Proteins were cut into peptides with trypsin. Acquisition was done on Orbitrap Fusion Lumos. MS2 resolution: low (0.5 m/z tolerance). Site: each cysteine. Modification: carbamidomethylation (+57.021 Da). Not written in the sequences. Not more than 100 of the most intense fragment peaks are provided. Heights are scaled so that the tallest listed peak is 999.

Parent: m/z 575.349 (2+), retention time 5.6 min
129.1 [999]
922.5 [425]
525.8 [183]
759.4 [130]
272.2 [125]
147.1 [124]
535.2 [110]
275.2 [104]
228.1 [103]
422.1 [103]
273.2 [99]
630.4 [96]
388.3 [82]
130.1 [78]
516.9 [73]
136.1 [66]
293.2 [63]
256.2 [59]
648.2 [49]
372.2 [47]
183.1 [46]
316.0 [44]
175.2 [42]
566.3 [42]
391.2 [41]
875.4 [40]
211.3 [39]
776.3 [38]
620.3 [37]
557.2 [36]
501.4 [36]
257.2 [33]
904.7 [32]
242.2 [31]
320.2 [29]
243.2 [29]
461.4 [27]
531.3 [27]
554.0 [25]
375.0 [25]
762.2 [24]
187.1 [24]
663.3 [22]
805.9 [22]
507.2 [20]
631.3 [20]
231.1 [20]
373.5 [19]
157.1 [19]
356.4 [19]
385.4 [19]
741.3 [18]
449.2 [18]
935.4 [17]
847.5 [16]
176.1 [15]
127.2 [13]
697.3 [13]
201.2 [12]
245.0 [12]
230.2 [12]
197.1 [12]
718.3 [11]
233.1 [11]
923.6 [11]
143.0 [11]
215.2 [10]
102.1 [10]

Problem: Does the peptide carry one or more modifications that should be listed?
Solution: No, nothing to report.

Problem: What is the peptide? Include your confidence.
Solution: VKYEELLKK (prob. 99%)

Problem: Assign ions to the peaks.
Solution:
129.1  y1-H2O
136.1  imm(Y)
147.1  y1
211.3  b2-NH3
228.1  b2
275.2  y2
388.3  y3
391.2  b3
501.4  y4
525.8  y8^2
566.3  precursor-H2O^2
630.4  y5
759.4  y6
875.4  b7
922.5  y7
923.6  y7 iso1

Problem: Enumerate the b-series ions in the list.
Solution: b2, b3 and b7.